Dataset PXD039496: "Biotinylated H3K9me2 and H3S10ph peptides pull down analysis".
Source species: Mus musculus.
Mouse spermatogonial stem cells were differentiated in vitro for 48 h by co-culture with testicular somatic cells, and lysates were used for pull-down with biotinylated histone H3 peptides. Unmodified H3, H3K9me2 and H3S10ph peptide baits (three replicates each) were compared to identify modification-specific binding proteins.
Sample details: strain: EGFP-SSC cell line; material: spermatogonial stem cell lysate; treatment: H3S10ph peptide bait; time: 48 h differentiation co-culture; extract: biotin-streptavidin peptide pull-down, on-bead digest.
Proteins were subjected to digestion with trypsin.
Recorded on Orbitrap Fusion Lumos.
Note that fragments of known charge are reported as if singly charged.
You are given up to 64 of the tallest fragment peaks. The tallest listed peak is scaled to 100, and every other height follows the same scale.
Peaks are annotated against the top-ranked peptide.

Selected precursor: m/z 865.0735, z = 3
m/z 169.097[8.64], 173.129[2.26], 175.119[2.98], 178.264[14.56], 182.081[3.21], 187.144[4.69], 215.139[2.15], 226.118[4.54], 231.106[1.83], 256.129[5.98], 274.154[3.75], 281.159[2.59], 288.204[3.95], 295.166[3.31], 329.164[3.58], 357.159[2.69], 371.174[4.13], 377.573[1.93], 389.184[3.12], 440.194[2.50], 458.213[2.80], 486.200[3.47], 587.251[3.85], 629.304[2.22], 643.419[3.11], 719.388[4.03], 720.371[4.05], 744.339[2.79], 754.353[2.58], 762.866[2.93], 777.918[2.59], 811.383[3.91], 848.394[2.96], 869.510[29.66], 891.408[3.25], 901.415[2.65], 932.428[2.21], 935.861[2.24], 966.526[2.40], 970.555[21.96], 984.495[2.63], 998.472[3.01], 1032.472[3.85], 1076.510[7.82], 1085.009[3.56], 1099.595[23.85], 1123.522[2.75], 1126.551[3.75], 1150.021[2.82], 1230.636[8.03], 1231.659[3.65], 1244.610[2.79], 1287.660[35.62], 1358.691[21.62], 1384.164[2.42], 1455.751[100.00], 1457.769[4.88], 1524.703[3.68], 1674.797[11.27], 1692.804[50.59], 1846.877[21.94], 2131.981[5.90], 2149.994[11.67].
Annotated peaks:
182.081 → y1 +Y
295.166 → y2 +L
901.415 → y8
215.139 → b2 +TI
629.304 → b5 +YNH
744.339 → b6 +D
891.408 → b7 +F
1524.703 → b13
762.866 → b13++
811.383 → b14++ +P
1692.804 → b15 +A
1846.877 → b17 +PG
1150.021 → b21++
754.353 → b13-NH3++
1674.797 → b15-H2O
1032.472 → b19-NH3++
2149.994 → b20-H2O
187.144 → a2
226.118 → internal APG
256.129 → internal GTP
389.184 → internal PGFS
Top candidate: TIYNHDFKPSYGTPAPGFSSMLY (0.90)
Modifications: none
Formula: C121H169N27O35S
Monoisotopic mass: 2592.1995 Da
Error: -0.3 ppm
Bonds covered: 10 of 22
Organism: Mus musculus
Specificity: one end was not made by the enzyme
Stretches of unproven order: T1-I2, Y3-H5, K8-T13, P16-G17, F18-M21